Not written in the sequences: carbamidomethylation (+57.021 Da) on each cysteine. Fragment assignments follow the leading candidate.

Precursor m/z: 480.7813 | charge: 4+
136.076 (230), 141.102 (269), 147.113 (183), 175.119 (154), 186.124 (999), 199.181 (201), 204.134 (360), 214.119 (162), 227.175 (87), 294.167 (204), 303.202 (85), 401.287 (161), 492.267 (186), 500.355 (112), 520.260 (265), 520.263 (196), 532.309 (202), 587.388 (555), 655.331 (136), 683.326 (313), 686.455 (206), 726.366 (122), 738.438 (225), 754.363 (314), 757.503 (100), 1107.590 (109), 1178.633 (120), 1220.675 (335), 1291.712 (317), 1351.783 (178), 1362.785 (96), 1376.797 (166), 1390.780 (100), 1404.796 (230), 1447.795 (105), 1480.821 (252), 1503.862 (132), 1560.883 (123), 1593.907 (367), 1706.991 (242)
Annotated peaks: 147.11 is y1+; 204.13 is y2+; 303.20 is y3+; 1351.78 is y13+; 1480.82 is y14+; 1593.91 is y15+; 1706.99 is y16+; 214.12 is b2+; 186.12 is a2+
ID: NVLLEGVRPSRPDALVGK (fairly confident)
Mods: none | Chemical formula: C84H146N26O25 | Mass error: +0.4 ppm | Intensity explained: 32% | Bonds covered: 7 of 17 | Source protein: Complement C3 (C3, A0A8C0NYP3)
Apparently also in the isolation window: RHPEYAVSVLLR/3 at m/z 480.61, with 175.12 is y1+; 294.17 is b2+; 401.29 is y3+; 500.36 is y4+; 520.26 is b4+; 587.39 is y5+; 683.33 is b5+; 686.46 is y6+; 754.36 is b6+

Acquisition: The sample was sourced from Canis lupus familiaris. Sample conditions: strain: adipose-derived mesenchymal stem cells; material: secretome (conditioned culture medium); health: healthy donor; medium: serum-free DMEM low glucose, 48 h; extract: TCA/deoxycholate protein precipitation, trypsin digest. The digest was prepared with trypsin. Tandem mass spectra were obtained on Q Exactive Plus.